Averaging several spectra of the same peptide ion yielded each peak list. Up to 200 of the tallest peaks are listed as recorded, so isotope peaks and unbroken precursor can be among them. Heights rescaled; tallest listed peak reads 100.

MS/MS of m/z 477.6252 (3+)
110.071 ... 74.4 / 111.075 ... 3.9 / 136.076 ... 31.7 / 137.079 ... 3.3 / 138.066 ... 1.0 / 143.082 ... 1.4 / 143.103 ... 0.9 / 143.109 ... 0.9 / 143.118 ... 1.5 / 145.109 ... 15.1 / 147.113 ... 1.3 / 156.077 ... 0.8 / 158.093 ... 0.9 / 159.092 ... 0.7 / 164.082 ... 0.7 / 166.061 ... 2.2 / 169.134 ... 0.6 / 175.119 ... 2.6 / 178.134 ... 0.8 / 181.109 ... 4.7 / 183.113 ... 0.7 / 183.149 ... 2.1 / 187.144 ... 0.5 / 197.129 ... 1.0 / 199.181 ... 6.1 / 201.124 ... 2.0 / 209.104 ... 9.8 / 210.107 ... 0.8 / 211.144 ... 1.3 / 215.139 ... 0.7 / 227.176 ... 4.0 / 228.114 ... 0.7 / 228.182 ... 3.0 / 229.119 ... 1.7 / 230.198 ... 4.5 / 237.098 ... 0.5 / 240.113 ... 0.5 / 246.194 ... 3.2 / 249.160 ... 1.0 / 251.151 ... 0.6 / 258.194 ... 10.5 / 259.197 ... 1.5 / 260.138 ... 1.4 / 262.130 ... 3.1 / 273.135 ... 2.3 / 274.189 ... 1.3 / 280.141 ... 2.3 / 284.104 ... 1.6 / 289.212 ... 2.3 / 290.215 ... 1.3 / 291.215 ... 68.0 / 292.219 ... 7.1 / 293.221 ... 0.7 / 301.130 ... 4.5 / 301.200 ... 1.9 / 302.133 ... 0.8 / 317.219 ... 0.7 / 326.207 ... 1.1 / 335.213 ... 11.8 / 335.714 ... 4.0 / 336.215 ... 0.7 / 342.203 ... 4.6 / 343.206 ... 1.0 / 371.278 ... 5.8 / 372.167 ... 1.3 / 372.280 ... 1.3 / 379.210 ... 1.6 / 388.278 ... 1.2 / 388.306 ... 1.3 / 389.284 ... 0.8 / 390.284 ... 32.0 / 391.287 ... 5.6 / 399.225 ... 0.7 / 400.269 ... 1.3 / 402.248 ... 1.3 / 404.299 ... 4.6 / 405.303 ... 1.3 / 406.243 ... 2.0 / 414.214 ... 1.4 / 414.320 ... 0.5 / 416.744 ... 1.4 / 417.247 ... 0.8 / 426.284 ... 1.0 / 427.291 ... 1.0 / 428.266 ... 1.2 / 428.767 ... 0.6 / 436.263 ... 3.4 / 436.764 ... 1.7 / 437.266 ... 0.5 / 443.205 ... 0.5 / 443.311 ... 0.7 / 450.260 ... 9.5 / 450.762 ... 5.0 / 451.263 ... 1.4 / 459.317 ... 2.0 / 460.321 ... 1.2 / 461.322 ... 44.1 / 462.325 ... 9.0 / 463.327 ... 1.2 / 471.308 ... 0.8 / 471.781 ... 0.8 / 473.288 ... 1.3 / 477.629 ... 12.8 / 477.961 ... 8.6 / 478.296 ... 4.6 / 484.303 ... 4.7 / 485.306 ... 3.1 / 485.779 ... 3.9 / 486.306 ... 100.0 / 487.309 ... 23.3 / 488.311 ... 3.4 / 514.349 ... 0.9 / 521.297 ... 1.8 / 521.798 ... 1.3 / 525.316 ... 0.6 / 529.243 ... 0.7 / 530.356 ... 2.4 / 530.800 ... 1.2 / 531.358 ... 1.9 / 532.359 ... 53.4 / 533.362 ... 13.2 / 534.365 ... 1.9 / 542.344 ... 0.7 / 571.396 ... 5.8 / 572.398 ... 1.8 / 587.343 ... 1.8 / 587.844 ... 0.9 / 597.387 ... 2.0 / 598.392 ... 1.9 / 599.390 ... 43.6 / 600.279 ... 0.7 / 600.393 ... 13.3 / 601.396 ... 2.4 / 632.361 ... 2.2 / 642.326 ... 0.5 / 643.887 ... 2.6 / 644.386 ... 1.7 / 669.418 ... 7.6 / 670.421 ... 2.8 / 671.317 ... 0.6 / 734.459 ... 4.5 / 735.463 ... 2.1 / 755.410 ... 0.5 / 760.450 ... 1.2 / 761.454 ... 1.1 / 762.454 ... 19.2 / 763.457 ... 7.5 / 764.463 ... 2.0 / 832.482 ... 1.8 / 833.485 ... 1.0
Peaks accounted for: 291.215 is y1 +K[iTRAQ4plex], 390.284 is y2 +V, 461.322 is y3 +A, 532.359 is y4 +A, 669.418 is y5 +H, 335.213 is y5^2+, 832.482 is y6 +Y, 416.744 is y6^2+, 473.288 is y7^2+ +I, 530.800 is y8^2+ +D, 587.343 is y9^2+ +I, 258.194 is b1 +[iTRAQ4plex]-L, 371.278 is b2 +I, 486.306 is b3 +D, 599.390 is b4 +I, 762.454 is b5 +Y, 450.260 is b6^2+ +H, 485.779 is b7^2+ +A, 521.297 is b8^2+ +A, 274.189 is y1-NH3, 372.280 is y2-H2O, 443.311 is y3-H2O, 514.349 is y4-H2O, 230.198 is a1, 571.396 is a4, 734.459 is a5, 477.629 is precursor^3+, 143.082 is int. AA, 181.109 is int. HA-CO, 201.124 is int. ID-CO, 209.104 is int. HA, 229.119 is int. ID, 273.135 is int. YH-CO, 280.141 is int. HAA, 301.130 is int. YH, 342.203 is int. IDI, 372.167 is int. YHA, 379.210 is int. HAAV, 414.214 is int. IYH, 443.205 is int. YHAA, 529.243 is int. DIYH, 110.071 is imm. H, 136.076 is imm. Y, 145.109 is cleaved tag, 111.075 is imm. H iso1, 137.079 is imm. Y iso1, 210.107 is int. HA iso1, 259.197 is b1 iso1, 292.219 is y1 iso1, 293.221 is y1 iso2, 302.133 is int. YH iso1, 335.714 is y5^2+ iso1, 336.215 is y5^2+ iso2, 343.206 is int. IDI iso1, 391.287 is y2 iso1, 417.247 is y6^2+ iso1, 450.762 is b6^2+ iso1, 451.263 is b6^2+ iso2, 462.325 is y3 iso1, 463.327 is y3 iso2, 477.961 is precursor^3+ iso1, 478.296 is precursor^3+ iso2, 487.309 is b3 iso1, 488.311 is b3 iso2, 521.798 is b8^2+ iso1, 533.362 is y4 iso1, 534.365 is y4 iso2, 572.398 is a4 iso1, 587.844 is y9^2+ iso1, 600.393 is b4 iso1, 601.396 is b4 iso2, 670.421 is y5 iso1, 735.463 is a5 iso1, 763.457 is b5 iso1, 764.463 is b5 iso2, 833.485 is y6 iso1
Leading candidate: [iTRAQ4plex]-LIDIYHAAVK[iTRAQ4plex]
Chance of being right: 99%
Theoretical neutral mass: 1429.8537 Da | Explained intensity: 87% | Backbone bonds with an ion: 9 of 9

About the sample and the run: The sample analysed here came from Plasmodium falciparum. Acquired with HCD fragmentation.